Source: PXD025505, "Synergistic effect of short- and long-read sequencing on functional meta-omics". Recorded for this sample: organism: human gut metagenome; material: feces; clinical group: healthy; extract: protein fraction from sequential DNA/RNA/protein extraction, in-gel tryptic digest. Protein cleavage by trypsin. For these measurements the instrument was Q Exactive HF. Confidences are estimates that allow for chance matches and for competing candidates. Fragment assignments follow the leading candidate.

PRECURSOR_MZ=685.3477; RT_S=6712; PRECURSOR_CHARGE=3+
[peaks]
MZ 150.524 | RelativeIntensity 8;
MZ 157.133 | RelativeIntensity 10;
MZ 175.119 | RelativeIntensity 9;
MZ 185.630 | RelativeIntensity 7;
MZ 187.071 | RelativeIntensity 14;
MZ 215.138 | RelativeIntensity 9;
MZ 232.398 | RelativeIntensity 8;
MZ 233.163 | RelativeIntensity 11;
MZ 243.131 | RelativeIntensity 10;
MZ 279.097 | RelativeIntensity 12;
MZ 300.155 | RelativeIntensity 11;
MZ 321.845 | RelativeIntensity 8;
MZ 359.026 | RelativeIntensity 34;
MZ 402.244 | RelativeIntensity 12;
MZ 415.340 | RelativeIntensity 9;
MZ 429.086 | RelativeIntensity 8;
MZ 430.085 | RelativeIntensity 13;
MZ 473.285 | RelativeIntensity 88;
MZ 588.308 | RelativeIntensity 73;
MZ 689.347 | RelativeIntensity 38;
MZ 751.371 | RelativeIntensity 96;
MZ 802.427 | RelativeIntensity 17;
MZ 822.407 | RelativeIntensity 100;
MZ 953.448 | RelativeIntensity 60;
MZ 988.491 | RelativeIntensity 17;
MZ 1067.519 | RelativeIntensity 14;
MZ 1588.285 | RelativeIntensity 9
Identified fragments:
- a2, 157.13
- y1, 175.12
- internal AD, 187.07
- internal IE-CO, 215.14
- internal IE, 243.13
- internal YD, 279.10
- b3, 300.16
- y3, 402.24
- y4, 473.29
- y5, 588.31
- b6, 689.35
- y6, 751.37
- b7, 802.43
- y7, 822.41
- y8, 953.45
- b9, 988.49
Sequence: LADFIEIGELMAYDALNR
Probability correct: 99%
Elemental formula: C92H144N22O29S; Share of listed intensity explained: 81%